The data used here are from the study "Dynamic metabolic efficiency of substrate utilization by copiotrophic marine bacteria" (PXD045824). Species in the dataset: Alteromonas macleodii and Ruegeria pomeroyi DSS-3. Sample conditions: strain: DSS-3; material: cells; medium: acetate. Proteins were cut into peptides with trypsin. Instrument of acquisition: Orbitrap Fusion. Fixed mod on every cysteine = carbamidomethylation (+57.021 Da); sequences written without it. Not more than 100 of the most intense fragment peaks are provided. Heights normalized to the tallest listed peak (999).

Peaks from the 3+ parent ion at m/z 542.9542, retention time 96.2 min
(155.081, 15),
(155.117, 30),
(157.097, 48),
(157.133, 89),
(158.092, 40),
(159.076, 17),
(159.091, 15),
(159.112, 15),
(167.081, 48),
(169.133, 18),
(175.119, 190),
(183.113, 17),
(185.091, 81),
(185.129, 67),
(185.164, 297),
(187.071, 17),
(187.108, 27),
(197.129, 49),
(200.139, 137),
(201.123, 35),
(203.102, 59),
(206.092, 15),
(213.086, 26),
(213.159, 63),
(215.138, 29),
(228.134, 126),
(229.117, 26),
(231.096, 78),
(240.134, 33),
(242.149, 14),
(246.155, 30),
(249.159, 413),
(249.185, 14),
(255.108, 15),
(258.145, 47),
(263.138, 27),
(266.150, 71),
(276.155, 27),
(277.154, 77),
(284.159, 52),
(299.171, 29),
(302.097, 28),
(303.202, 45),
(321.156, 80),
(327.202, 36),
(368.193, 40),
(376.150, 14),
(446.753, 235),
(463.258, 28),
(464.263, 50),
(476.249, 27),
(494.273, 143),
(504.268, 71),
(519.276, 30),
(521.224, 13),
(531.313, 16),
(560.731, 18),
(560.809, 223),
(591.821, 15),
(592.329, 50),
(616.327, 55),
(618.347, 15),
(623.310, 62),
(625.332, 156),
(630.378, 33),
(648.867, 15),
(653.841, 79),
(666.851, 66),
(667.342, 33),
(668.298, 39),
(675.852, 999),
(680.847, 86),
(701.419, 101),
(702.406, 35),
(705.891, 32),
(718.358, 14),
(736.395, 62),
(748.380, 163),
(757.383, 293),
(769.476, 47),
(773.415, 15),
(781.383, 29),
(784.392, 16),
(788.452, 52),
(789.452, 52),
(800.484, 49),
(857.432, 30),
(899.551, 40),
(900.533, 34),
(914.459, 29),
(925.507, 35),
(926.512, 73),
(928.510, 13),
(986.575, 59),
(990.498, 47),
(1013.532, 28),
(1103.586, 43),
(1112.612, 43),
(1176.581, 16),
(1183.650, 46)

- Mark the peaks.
  675.852: y(11)++, 249.159: a(2)+, 757.383: y(12)++, 446.753: y(7)++, 560.809: y(9)++, 175.119: y(1)+, 748.380: y(12)-H2O++, 625.332: y(10)++, 494.273: y(4)+, 321.156: y(2)-NH3+, 231.096: TE internal, 277.154: b(2)+, 504.268: y(8)++, 666.851: y(11)-H2O++, 623.310: y(5)+, 736.395: y(6)+, 203.102: TE-CO internal, 616.327: y(10)-H2O++, 157.097: GV internal, 990.498: y(8)-NH3+, 1103.586: y(9)-NH3+, 158.092: y(1)-NH3+, 201.123: LD-CO internal, 667.342: y(11)-NH3++, 263.138: VY internal, 229.117: LD internal, 213.086: TE-H2O internal, 187.071: EG internal, 159.076: EG-CO internal, 718.358: b(12)-NH3++

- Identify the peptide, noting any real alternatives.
  LYTELDRLEGVYR
Confidence in the match: near certain, 99%
Could also be: n/a

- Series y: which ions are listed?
  y1, y4, y5, y6, y7, y8, y9, y10, y11 and y12.

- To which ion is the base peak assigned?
  It is y(11)++ at m/z 675.852: the last 11 residues (TELDRLEGVYR), charge 2+.

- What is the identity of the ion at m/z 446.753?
  Ion: y(7)++. m/z: 446.753. Corresponds to the last 7 residues (RLEGVYR), charge 2+.

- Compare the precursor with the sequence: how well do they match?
  Theoretical m/z = 542.9544, thus error = -0.3 ppm.